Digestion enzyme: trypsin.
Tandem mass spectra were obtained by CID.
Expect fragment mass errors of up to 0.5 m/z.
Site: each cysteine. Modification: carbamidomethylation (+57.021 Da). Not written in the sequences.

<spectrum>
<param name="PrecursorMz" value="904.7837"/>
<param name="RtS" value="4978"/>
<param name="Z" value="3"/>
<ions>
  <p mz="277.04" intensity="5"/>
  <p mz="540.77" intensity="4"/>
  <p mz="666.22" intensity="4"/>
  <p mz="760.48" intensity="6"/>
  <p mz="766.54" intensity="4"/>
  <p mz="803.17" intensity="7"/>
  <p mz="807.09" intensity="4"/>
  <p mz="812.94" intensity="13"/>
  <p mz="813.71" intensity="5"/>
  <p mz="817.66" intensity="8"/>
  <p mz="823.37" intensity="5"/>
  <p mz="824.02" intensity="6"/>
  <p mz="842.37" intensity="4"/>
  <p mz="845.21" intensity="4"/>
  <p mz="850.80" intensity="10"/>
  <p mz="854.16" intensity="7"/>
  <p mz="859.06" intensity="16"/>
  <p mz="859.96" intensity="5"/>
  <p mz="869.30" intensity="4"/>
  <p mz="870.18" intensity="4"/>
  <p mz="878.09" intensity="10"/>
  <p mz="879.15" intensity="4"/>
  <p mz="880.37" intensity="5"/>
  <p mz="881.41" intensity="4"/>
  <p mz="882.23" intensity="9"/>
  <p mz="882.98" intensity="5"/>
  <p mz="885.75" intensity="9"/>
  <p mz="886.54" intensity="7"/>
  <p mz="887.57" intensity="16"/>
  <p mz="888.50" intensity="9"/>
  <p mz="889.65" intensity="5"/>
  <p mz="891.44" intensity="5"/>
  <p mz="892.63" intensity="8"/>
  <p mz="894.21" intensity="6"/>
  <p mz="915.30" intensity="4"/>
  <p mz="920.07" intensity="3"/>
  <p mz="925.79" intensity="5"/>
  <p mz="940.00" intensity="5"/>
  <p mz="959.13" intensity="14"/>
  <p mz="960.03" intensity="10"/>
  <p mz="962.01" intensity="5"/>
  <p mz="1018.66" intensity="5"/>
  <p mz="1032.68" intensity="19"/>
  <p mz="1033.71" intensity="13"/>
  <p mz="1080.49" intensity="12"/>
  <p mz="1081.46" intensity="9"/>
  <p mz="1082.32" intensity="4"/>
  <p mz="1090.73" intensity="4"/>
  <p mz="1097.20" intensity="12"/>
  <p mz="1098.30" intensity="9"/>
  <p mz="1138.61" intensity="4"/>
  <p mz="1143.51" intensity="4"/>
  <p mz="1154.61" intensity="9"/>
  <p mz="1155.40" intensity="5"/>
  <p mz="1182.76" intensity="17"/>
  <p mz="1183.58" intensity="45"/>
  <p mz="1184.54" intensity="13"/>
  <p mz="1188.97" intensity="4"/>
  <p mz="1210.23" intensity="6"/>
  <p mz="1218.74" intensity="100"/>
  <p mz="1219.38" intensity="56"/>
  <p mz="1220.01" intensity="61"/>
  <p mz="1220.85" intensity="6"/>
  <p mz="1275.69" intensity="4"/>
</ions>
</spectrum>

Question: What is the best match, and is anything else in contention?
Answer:
1) YLAGDEFSLADLSHLPNSMYLVTR 0.99

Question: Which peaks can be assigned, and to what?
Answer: 1080.49 [y(9)+], 540.77 [y(9)++], 823.37 [y(14)++], 859.06 [y(15)++], 959.13 [y(17)++], 1032.68 [y(18)++], 1097.20 [y(19)++], 1218.74 [y(22)++], 812.94 [y(22)+++], 277.04 [b(2)+], 760.48 [b(14)++], 1219.38 [b(22)++], 850.80 [y(23)+++ or y(15)-NH3++], 1154.61 [y(20)++ or a(11)+], 1182.76 [b(11)+ or y(21)++], 1081.46 [y(9)+ 13C]